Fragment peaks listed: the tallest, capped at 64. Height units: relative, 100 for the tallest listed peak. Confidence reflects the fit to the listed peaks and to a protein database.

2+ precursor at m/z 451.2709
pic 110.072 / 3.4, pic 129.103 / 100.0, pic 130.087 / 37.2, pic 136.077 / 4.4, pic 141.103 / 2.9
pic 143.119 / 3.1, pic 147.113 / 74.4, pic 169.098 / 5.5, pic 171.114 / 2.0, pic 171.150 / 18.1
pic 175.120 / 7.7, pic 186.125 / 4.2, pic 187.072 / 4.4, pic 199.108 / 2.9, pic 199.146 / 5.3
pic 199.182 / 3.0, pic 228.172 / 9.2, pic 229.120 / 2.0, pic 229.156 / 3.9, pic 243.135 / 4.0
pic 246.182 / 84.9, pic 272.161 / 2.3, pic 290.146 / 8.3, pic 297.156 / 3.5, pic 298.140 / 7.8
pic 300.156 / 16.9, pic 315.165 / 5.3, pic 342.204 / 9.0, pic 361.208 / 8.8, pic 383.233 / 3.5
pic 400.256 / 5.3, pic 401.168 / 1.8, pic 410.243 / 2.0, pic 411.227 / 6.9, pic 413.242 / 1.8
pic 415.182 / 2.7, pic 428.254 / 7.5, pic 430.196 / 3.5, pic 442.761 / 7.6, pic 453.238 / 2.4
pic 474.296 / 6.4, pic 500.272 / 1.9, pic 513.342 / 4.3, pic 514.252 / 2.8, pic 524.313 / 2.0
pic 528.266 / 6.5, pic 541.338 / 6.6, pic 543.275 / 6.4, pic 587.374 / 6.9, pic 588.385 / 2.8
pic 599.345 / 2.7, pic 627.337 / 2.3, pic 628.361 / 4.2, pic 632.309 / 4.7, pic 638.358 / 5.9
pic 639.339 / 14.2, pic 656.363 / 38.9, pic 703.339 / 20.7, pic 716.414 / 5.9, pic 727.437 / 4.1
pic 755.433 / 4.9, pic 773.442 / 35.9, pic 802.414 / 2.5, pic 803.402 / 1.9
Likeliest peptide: KGELLDVK, almost certain
Modifications: none; Precursor error: -0.9 ppm; Bonds covered: 7 of 7; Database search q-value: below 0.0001; Measured neutral mass: 900.527 Da
Fragment assignments:
129.103 → y1-H2O
246.182 → y2
147.113 → y1
656.363 → b6
130.087 → y1-NH3
773.442 → y7
300.156 → GEL internal
639.339 → b6-NH3
228.172 → y2-H2O
342.204 → LLD internal
361.208 → y3
298.140 → b3-NH3
442.761 → parent-NH3²⁺
428.254 → b4
411.227 → b4-NH3
587.374 → y5
541.338 → b5
474.296 → y4
638.358 → b6-H2O
716.414 → y6
169.098 → b2-NH3
315.165 → b3
400.256 → a4
755.433 → b7
187.072 → GE internal
513.342 → a5
186.125 → b2
727.437 → a7
243.135 → EL internal
229.156 → y2-NH3
297.156 → b3-H2O
229.120 → LD internal
410.243 → b4-H2O
524.313 → b5-NH3
413.242 → GELL internal

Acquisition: The proteins underwent trypsin digestion. Ion dissociation was performed by HCD.